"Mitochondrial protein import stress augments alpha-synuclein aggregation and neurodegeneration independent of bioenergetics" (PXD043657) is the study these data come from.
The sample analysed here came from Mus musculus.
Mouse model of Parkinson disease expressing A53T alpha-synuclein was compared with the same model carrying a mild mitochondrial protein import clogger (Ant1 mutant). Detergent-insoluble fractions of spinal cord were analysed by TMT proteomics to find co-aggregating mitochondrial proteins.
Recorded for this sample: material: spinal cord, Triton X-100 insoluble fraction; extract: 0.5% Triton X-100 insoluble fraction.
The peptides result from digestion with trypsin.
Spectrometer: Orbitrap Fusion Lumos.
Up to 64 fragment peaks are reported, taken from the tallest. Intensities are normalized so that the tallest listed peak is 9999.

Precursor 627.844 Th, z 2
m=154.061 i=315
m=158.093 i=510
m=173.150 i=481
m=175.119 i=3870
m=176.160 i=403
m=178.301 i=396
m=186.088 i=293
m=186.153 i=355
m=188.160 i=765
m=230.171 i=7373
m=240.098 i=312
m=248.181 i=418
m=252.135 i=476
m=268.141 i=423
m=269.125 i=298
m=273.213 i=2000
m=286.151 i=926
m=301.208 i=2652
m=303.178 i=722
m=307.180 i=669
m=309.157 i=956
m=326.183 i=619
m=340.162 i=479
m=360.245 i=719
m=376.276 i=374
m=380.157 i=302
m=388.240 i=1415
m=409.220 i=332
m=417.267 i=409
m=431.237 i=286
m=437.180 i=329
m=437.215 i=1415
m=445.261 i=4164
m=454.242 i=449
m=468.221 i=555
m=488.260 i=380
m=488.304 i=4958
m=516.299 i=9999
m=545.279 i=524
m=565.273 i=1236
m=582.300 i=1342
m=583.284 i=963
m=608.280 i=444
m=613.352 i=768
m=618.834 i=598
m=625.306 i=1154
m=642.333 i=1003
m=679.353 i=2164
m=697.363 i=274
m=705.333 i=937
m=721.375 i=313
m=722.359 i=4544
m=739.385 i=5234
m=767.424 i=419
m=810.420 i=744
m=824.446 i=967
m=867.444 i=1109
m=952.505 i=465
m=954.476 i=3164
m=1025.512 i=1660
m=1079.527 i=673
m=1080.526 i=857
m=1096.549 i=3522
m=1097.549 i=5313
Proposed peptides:
1) [+229.1629]-ASGAPPGGQQR	0.99
Modifications: a TMT 6/10/11-plex tag on the N-terminus
Molecular formula: C49[13C]4H88N17[15N]O17
Intensity explained: 72%
Bond coverage: 10 of 10
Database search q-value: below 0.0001
Species: Mus musculus
Ions assigned:
m=154.061 i=315 none
m=158.093 i=510 y1-NH3
m=173.150 i=481 none
m=175.119 i=3870 y1
m=176.160 i=403 none
m=178.301 i=396 none
m=186.088 i=293 GQ internal
m=186.153 i=355 none
m=188.160 i=765 none
m=230.171 i=7373 intact tag
m=240.098 i=312 none
m=248.181 i=418 none
m=252.135 i=476 PPG internal
m=268.141 i=423 none
m=269.125 i=298 none
m=273.213 i=2000 a1
m=286.151 i=926 y2-NH3
m=301.208 i=2652 b1
m=303.178 i=722 y2
m=307.180 i=669 none
m=309.157 i=956 PPGG internal
m=326.183 i=619 none
m=340.162 i=479 PGGQ internal
m=360.245 i=719 a2
m=376.276 i=374 none
m=380.157 i=302 none
m=388.240 i=1415 b2
m=409.220 i=332 none
m=417.267 i=409 a3
m=431.237 i=286 y3
m=437.180 i=329 none
m=437.215 i=1415 PPGGQ internal
m=445.261 i=4164 b3
m=454.242 i=449 none
m=468.221 i=555 PGGQQ internal
m=488.260 i=380 y4
m=488.304 i=4958 a4
m=516.299 i=9999 b4
m=545.279 i=524 y5
m=565.273 i=1236 PPGGQQ internal
m=582.300 i=1342 none
m=583.284 i=963 none
m=608.280 i=444 none
m=613.352 i=768 b5
m=618.834 i=598 precursor-H2O^2
m=625.306 i=1154 y6-NH3
m=642.333 i=1003 y6
m=679.353 i=2164 none
m=697.363 i=274 none
m=705.333 i=937 none
m=721.375 i=313 none
m=722.359 i=4544 y7-NH3
m=739.385 i=5234 y7
m=767.424 i=419 b7
m=810.420 i=744 y8
m=824.446 i=967 b8
m=867.444 i=1109 y9
m=952.505 i=465 b9
m=954.476 i=3164 y10
m=1025.512 i=1660 none
m=1079.527 i=673 none
m=1080.526 i=857 none
m=1096.549 i=3522 none
m=1097.549 i=5313 none